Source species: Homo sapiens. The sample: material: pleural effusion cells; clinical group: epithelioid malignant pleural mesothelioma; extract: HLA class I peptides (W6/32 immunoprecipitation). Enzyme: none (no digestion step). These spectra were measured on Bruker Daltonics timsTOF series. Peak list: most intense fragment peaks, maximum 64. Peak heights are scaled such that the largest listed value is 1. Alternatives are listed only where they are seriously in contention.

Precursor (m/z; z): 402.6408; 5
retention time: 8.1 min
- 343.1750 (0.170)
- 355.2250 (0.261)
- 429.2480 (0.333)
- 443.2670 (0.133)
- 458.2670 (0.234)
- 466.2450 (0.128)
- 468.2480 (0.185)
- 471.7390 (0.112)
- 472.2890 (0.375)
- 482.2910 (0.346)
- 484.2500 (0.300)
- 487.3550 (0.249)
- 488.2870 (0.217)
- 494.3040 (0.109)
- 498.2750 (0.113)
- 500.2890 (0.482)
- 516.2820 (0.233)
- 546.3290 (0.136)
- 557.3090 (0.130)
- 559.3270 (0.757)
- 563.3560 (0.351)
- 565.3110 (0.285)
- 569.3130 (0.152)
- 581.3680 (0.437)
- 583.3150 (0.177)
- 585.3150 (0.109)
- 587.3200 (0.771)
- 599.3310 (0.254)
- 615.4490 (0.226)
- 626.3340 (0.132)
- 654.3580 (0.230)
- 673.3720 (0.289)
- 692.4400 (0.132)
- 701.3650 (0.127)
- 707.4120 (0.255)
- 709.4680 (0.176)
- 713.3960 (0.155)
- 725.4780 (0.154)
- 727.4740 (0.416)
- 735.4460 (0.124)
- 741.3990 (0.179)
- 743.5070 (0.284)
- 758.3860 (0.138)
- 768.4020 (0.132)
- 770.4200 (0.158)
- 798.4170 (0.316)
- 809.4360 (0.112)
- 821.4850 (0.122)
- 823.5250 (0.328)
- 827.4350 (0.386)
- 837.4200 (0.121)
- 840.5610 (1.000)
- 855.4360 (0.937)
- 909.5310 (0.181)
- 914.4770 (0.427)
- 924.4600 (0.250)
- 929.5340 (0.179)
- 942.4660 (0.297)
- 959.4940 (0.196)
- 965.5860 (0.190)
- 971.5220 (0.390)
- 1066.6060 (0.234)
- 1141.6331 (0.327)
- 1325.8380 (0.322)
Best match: SGKRSAPGGGSKVPQKKVKL
Reliability: 99%
Formula: C87H157N29O25 | Theoretical neutral mass: 2008.1905 Da | Share of listed intensity explained: 55% | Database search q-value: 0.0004 | From protein: Nucleophosmin (NPM1, P06748) | Residues: 139-158 | Precursor neutral mass: 2008.168 Da
Ion assignments: y4 487.3550, y5 615.4490, y6 743.5070, y7 840.5610, y13 1325.8380, b4 429.2480, b5 516.2820, b6 587.3200, b8 741.3990, b9 798.4170, b10 855.4360, b11 942.4660, b11++ 471.7390, b13++ 585.3150, y7-NH3 823.5250, b5-H2O 498.2750, b6-H2O 569.3130, b10-H2O 837.4200, b11-H2O 924.4600, a5 488.2870, a6 559.3270, a8 713.3960, a9 770.4200, a10 827.4350, a11 914.4770, KRSA internal 443.2670, PGGGSK internal 484.2500, PQKKV internal 581.3680, PQKKVK internal 709.4680